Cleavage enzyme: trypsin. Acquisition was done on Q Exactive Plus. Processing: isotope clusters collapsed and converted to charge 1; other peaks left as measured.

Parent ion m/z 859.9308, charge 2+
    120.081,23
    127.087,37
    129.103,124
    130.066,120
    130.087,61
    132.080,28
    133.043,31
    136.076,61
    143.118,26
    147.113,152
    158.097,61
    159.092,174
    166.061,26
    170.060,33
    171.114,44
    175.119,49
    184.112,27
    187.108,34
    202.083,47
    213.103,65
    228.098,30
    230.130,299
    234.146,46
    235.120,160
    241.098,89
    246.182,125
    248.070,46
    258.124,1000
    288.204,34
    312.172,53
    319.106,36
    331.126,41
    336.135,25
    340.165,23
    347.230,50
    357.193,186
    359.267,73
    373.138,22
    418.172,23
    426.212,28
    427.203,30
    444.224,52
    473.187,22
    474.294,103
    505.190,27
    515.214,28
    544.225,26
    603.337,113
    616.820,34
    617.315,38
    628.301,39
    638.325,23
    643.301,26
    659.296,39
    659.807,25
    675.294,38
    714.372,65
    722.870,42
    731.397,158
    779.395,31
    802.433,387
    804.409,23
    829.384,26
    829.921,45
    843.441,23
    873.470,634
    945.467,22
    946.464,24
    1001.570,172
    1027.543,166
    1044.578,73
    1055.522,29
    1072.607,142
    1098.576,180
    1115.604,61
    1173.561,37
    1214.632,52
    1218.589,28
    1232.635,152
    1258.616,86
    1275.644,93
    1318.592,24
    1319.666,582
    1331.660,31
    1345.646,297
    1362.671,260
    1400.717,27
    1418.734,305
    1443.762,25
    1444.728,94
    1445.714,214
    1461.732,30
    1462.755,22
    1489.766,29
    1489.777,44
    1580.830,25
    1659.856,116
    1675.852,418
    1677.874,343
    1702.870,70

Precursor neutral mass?
Computed: 1717.847 Da. Method: (m/z − 1.00728) × 2.

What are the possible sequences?
WAVSC[+57.0215]AK[+43.0058]AAQEDIVK
Assignment confidence: high

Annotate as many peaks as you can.
147.113: y1; 246.182: y2; 359.267: y3; 474.294: y4; 603.337: y5; 731.397: y6; 802.433: y7; 873.470: y8; 1044.578: y9; 1115.604: y10; 1275.644: y11; 638.325: y11^2+; 1362.671: y12; 1461.732: y13; 258.124: b2; 357.193: b3; 444.224: b4; 675.294: b6; 129.103: y1-18; 130.087: y1-17; 714.372: y6-17; 1027.543: y9-17; 1098.576: y10-17; 1258.616: y11-17; 1345.646: y12-17; 426.212: b4-18; 230.130: a2; 143.118: internal AV-28; 171.114: internal AV; 187.108: internal VS; 248.070: internal SC[+57.0215]; 319.106: internal SC[+57.0215]A; 373.138: internal QED; 133.043: immonium C(cam); 159.092: immonium W

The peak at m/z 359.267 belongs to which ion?
m/z 359.267 = y3; the last 3 residues (IVK), charge 1+.